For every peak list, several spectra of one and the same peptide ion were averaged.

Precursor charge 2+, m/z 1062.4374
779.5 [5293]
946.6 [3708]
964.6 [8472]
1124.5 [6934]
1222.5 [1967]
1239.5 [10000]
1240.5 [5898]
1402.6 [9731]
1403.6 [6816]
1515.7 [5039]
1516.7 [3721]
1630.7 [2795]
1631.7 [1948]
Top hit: NSEYDLYDDDDKEGGNFK
Probability correct: 0.90
Close rivals: nothing close
Modifications: none
Elemental formula: C90H126N22O38
Explained intensity: 83%
Order taken from the database: N1-Y4, K12-K18
Assigned peaks:
779.5 [5293] = y_7
946.6 [3708] = ?
964.6 [8472] = ?
1124.5 [6934] = y_10
1222.5 [1967] = y_11-NH3
1239.5 [10000] = y_11
1240.5 [5898] = y_11 isotope
1402.6 [9731] = y_12
1403.6 [6816] = y_12 isotope
1515.7 [5039] = y_13
1516.7 [3721] = y_13 isotope
1630.7 [2795] = y_14
1631.7 [1948] = y_14 isotope

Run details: The sample was prepared from Plasmodium falciparum. Peptide fragmentation: CID. Low-resolution MS/MS; allow 0.5 m/z on fragment masses.